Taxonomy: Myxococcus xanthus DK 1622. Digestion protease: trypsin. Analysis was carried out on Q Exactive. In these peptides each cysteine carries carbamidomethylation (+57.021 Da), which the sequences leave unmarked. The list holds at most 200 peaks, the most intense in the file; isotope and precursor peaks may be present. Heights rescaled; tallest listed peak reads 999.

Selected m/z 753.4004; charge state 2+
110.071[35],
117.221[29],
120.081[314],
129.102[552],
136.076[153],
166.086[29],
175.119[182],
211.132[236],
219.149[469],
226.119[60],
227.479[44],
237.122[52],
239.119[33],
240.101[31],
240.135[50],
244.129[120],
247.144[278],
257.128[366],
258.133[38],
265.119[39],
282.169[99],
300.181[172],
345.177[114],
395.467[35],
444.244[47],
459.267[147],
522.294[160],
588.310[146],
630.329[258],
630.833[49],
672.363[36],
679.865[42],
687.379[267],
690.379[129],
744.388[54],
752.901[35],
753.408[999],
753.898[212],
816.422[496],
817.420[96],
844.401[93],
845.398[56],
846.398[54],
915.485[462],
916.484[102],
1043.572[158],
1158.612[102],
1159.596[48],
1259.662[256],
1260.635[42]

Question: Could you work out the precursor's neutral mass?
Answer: Evaluating 2 × (m/z − 1.00728) gives 1504.786 Da.

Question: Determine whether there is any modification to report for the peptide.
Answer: No reportable modification.

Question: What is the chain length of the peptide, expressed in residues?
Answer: 13 amino acid residues.

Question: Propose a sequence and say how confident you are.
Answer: FVTDKVEVEGQVR
Certainty: 0.99
Alternative assignments: nothing close

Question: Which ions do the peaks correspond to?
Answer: 120.08 is imm F; 175.12 is y1+; 219.15 is a2+; 244.13 is internal DK; 247.14 is b2+; 345.18 is internal TDK; 444.24 is internal VTDK; 459.27 is y4+; 522.29 is y9++; 588.31 is y5+; 630.33 is y11++; 630.83 is y11++ iso1; 672.36 is b6-H2O+; 679.87 is y12++; 687.38 is y6+; 690.38 is b6+; 744.39 is parent-H2O++; 816.42 is y7+; 817.42 is y7+ iso1; 915.49 is y8+; 916.48 is y8+ iso1; 1043.57 is y9+; 1158.61 is y10+; 1259.66 is y11+

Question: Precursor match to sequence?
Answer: Since the calculated m/z is 753.4016, the error works out to -1.5 ppm.

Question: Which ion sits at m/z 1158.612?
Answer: Peak at m/z 1158.612, assigned y10+: the last 10 residues (DKVEVEGQVR), charge 1+.